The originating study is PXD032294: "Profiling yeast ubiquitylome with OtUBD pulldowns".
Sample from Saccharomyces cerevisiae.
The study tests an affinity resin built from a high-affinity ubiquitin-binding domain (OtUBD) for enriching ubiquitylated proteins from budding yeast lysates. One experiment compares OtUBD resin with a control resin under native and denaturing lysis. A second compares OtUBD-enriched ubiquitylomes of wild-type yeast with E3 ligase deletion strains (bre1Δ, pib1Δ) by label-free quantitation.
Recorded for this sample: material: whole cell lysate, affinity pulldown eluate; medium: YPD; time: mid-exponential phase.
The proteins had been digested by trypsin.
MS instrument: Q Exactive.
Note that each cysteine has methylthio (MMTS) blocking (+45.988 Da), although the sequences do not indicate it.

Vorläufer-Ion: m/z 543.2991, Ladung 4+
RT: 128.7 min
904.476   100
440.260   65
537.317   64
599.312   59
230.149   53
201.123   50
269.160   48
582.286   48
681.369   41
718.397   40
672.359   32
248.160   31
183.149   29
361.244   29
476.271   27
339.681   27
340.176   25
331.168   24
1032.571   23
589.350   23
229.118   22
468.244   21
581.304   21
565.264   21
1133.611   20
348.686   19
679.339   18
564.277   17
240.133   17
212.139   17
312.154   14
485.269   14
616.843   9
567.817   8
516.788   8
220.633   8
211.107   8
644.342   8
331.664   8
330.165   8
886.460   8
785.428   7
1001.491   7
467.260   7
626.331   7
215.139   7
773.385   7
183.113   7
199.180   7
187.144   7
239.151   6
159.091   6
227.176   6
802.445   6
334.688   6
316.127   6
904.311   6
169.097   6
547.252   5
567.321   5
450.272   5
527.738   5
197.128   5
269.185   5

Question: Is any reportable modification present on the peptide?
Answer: No, none.

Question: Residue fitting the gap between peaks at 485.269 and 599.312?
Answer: Taking the difference yields 114.043, in agreement with asparagine (N), residue mass 114.043.

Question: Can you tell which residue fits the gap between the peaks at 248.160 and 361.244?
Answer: The interval measures 113.084 and matches leucine or isoleucine (L/I), residue mass 113.084.

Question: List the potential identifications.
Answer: QKLDNPIEVTKWEIDLTK (very strong, 99%)

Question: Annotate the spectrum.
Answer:
904.476 → y_7
599.312 → b_5
230.149 → y_2-18
201.123 → int VT
582.286 → b_5-17
681.369 → y_11^2
718.397 → y_6
672.359 → y_11-18^2
248.160 → y_2
361.244 → y_3
476.271 → y_4
339.681 → b_6-18^2
340.176 → b_6-17^2
1032.571 → y_8
589.350 → y_5
229.118 → int LD
468.244 → b_4-17
581.304 → b_5-18
1133.611 → y_9
348.686 → b_6^2
679.339 → b_6-17
240.133 → b_2-17
312.154 → int EVT-18
485.269 → b_4
616.843 → y_10^2
516.788 → y_8^2
330.165 → int EVT
886.460 → y_7-18
467.260 → b_4-18
215.139 → int LT
183.113 → int VT-18
187.144 → int LT-28
239.151 → b_2-18
159.091 → immonium W
316.127 → int WE
197.128 → int LT-18

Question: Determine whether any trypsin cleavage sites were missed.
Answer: Missed sites: 2, after K2 and K11.

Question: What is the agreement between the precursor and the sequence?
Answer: Calc. m/z 543.2993, error -0.4 ppm.

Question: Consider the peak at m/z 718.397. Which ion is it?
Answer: m/z: 718.397 | Ion: y_6 | Description: the last 6 residues (EIDLTK), charge 1+